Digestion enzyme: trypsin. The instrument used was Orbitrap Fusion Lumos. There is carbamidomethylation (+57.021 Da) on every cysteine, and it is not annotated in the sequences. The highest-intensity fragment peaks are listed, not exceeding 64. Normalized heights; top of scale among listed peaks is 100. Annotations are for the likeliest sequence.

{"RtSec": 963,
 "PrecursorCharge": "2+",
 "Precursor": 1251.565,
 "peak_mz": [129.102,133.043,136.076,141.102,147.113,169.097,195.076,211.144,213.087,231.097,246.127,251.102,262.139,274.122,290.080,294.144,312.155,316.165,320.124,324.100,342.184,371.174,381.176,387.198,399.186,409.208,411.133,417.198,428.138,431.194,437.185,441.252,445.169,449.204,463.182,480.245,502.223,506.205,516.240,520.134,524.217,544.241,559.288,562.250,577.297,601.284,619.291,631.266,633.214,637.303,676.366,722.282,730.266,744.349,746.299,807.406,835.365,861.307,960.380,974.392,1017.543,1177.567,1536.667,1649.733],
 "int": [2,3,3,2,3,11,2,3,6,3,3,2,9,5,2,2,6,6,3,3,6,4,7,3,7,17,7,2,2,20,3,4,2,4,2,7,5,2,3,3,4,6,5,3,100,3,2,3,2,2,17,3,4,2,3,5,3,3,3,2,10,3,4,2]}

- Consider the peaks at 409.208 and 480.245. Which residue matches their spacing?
  A residue mass of 71.037, that of alanine (A), matches the observed gap of 71.037.

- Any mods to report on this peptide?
  No, none.

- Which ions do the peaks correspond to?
  147.113 y1
262.139 y2
409.208 y3
480.245 y4
577.297 y5
676.366 y6
807.406 y7
1017.543 y9
1177.567 y10
1536.667 y13
231.097 b2
417.198 b4
129.102 y1-H2O
559.288 y5-H2O
213.087 b2-H2O
312.155 b3-H2O
399.186 b4-H2O
562.250 b5-H2O
722.282 b6-H2O
835.365 b7-H2O
141.102 int. PA-CO
169.097 int. PA
211.144 int. PL
246.127 int. CL-CO
251.102 int. SY
274.122 int. CL
290.080 int. EC
316.165 int. PAF
324.100 int. YC
342.184 int. PLM
371.174 int. CPL
411.133 int. SYC
431.194 int. PAFD
437.185 int. YCL
441.252 int. PLMV
520.134 int. DDEC
524.217 int. SYCL
133.043 imm(C(cam))
136.076 imm(Y)

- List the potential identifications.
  {"ETVSYCLIDDECPLMVPAFDK": 0.99}